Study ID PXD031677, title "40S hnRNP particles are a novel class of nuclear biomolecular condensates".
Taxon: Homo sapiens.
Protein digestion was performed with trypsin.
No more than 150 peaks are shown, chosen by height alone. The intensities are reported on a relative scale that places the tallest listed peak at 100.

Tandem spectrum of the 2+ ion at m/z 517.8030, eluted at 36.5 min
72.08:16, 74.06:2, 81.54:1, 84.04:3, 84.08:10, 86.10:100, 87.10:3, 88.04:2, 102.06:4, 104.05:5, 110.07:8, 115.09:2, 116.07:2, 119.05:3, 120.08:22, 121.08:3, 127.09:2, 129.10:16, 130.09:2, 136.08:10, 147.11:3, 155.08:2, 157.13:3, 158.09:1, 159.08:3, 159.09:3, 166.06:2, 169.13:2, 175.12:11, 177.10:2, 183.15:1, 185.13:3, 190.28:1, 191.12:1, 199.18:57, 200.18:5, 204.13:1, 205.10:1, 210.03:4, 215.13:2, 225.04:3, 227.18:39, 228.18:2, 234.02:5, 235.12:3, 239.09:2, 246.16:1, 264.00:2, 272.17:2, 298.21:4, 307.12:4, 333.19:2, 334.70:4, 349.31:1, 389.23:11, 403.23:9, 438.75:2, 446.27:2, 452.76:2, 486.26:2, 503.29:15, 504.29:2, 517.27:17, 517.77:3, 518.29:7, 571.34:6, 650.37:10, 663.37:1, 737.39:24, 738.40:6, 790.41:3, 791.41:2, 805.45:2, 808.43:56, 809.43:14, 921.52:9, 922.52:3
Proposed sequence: ILASFGLSAR (confident, 99%)
Modified residues: none
Calculated monoisotopic mass: 1033.5920 Da
Mass error: -0.6 ppm
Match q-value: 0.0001
Taxon: Homo sapiens
Measured neutral mass: 1033.591 Da
Specificity: one end was not made by the enzyme
Order taken from the database: none
Peak identities: L/I immonium (86.10), L/I immonium 13C (87.10), F immonium (120.08), F immonium 13C (121.08), internal LA-CO (157.13), y1-NH3 (158.09), internal AS (159.08), y1 (175.12), internal FG-CO (177.10), internal LA (185.13), a2 (199.18), a2 13C (200.18), internal FG (205.10), b2 (227.18), b2 13C (228.18), y2 (246.16), b3 (298.21), y3 (333.19), y4 (446.27), y5-NH3 (486.26), y5 (503.29), y5 13C (504.29), y6 (650.37), y7 (737.39), y7 13C (738.40), y8-H2O (790.41), y8 (808.43), y8 13C (809.43), y9 (921.52), y9 13C (922.52)